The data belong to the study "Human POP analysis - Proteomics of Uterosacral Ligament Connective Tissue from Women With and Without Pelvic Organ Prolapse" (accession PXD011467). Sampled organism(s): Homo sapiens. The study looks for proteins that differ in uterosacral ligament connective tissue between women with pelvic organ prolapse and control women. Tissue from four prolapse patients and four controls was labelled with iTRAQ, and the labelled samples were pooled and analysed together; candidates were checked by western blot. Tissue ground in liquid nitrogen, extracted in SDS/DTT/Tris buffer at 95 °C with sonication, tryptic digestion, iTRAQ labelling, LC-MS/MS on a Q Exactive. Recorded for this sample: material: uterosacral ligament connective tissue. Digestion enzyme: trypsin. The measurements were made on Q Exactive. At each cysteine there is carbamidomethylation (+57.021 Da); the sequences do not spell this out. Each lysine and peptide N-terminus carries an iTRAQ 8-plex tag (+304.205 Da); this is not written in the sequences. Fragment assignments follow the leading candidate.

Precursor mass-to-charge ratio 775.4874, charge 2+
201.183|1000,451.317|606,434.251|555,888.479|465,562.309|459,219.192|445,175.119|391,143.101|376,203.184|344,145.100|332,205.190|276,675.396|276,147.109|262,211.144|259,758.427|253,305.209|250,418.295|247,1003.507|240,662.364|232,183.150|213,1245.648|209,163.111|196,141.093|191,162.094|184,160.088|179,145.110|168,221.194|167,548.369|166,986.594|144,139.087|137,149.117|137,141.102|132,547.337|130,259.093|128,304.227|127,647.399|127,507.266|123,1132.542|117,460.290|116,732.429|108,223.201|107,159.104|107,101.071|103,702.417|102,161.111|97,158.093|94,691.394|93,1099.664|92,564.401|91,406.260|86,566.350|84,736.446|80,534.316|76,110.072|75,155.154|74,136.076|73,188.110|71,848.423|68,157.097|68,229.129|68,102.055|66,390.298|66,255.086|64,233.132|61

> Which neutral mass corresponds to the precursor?
First m/z − 1.00728, then × 2: 1548.960 Da.

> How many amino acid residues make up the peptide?
Residues: 8.

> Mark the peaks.
- 451.317: y1+ +K
- 564.401: y2+ +I
- 434.251: b1+ +E
- 562.309: b2+ +Q
- 675.396: b3+ +L
- 1099.664: b7+
- 758.427: b4-H2O+
- 406.260: a1+
- 534.316: a2+
- 647.399: a3+
- 101.071: imm(Q)
- 102.055: imm(E)

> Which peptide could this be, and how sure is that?
* EQLTPLIK, very strong

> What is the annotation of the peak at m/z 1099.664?
m/z 1099.664 is due to b7+, that is, the first 7 residues (EQLTPLI), charge 1+.

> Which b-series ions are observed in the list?
b1, b2, b3 and b7.

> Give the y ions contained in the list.
y1 and y2.

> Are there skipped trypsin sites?
None were missed.